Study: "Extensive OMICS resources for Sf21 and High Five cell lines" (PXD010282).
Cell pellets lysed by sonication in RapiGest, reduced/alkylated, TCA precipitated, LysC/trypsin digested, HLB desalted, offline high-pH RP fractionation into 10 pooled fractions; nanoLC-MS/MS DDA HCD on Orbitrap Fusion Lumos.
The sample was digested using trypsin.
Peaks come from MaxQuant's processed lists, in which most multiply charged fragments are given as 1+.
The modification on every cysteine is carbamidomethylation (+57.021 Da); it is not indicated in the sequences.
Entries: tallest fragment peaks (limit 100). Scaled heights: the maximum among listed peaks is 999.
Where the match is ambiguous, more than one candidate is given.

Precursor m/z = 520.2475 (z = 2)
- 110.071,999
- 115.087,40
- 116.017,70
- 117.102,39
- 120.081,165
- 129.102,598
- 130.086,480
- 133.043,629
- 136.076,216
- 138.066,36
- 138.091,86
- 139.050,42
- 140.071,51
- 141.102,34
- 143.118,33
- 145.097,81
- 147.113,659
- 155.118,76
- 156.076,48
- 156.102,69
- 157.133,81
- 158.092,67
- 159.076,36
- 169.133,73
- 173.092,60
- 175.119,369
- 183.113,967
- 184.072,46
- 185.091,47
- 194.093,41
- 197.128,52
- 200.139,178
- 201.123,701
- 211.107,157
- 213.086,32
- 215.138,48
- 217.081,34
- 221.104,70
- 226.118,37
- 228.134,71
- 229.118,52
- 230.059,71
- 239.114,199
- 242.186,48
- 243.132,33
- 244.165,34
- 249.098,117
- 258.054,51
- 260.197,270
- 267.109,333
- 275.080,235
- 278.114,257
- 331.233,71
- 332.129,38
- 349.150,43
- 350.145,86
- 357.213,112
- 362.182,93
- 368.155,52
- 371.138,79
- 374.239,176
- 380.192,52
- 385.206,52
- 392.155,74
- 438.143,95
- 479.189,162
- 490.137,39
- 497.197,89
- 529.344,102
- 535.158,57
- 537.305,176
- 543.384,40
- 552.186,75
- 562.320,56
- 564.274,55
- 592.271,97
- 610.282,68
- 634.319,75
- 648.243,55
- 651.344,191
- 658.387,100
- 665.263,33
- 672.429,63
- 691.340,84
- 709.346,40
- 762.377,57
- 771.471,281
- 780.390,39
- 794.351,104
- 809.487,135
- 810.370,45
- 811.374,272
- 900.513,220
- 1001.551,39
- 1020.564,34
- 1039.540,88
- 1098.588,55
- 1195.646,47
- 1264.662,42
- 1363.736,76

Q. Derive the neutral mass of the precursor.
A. By the relation M = (m/z − 1.00728) × 2, M is 1038.480 Da.

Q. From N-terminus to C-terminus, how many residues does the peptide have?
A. 8 residues.

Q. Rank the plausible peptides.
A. EVCNYNLK
Certainty: 99%

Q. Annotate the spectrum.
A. 147.11 is y1, 260.20 is y2, 374.24 is y3, 537.31 is y4, 651.34 is y5, 811.37 is y6, 229.12 is b2, 129.10 is y1-H2O, 130.09 is y1-NH3, 242.19 is y2-H2O, 357.21 is y3-NH3, 634.32 is y5-NH3, 794.35 is y6-NH3, 211.11 is b2-H2O, 371.14 is b3-H2O, 648.24 is b5-H2O, 201.12 is a2, 392.16 is NYN internal, 438.14 is CNY internal, 552.19 is CNYN internal, 133.04 is C(cam) immonium, 136.08 is Y immonium

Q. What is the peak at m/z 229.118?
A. For m/z 229.118, the assignment is b2: the first 2 residues (EV), charge 1+.

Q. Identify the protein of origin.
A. General transcription factor IIF subunit 2 (LOC118273001, A0A9R0D9X4, Spodoptera frugiperda), residues 229 to 236; number of other genes with the same peptide: 1.

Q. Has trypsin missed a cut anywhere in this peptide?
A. Zero missed sites.

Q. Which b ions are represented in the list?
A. b2.